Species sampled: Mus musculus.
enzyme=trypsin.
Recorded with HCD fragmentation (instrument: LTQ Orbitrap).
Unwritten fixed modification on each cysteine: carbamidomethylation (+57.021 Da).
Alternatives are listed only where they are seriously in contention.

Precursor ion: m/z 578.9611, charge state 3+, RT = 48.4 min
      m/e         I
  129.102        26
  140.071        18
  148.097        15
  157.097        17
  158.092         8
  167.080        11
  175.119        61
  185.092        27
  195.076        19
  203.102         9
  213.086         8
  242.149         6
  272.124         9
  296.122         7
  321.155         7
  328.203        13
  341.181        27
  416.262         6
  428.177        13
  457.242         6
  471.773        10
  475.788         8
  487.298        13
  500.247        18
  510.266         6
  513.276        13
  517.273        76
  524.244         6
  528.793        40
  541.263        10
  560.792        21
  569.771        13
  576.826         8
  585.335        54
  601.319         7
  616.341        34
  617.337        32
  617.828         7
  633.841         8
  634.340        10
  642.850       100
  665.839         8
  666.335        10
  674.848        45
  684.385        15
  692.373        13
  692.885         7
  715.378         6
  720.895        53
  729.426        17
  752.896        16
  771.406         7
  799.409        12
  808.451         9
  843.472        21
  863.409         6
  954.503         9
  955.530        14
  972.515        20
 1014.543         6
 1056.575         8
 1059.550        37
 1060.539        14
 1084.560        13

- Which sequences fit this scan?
  ETGVDLTK(me2)DNM(ox)ALQR
Estimated confidence: high, 90%

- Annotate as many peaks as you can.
  175.119: y1
416.262: y3
487.298: y4
634.340: y5
863.409: y7
510.266: y8++
560.792: y9++
617.337: y10++
674.848: y11++
752.896: y13++
158.092: y1-NH3
799.409: y7-CH4SO
955.530: y8-CH4SO
1056.575: y9-CH4SO
528.793: y9-CH4SO++
585.335: y10-CH4SO++
642.850: y11-CH4SO++
665.839: y11-H2O++
666.335: y11-NH3++
715.378: y12-H2O++
720.895: y13-CH4SO++
213.086: b2-H2O
203.102: a2
272.124: int. GVD